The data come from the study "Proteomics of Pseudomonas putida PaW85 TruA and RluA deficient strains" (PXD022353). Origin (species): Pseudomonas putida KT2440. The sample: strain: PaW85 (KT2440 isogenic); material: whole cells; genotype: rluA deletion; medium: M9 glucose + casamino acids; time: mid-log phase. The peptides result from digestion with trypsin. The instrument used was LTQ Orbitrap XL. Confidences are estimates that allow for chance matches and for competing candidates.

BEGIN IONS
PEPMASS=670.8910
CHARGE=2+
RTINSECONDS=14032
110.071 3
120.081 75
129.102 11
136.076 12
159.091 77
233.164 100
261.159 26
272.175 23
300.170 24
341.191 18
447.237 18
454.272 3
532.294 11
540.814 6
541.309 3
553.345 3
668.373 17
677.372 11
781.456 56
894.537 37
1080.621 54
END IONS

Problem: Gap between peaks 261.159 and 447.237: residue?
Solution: Here the gap is 186.078, a match for tryptophan (W) with its residue mass of 186.079.

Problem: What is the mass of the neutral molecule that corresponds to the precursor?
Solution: From (m/z − 1.00728) × 2 we get 1339.767 Da.

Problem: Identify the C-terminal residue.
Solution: The residue is lysine (K).

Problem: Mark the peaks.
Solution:
ion	m/z
a(2)	233.164
W immonium	159.091
F immonium	120.081
y(7)	781.456
y(9)	1080.621
y(8)	894.537
b(2)	261.159
internal IW	300.170
internal IW-CO	272.175
y(3)	341.191
b(3)	447.237
y(6)	668.373
y(1)-H2O	129.102
y(9)-NH3²⁺	532.294
y(9)²⁺	540.814
y(4)	454.272
H immonium	110.071
y(5)	553.345

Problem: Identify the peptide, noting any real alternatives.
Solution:
#1 FIWLLDVIGHK (prob. 0.99)

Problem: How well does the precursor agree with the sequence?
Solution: The calculated m/z comes out at 670.8899, for an error of +1.6 ppm.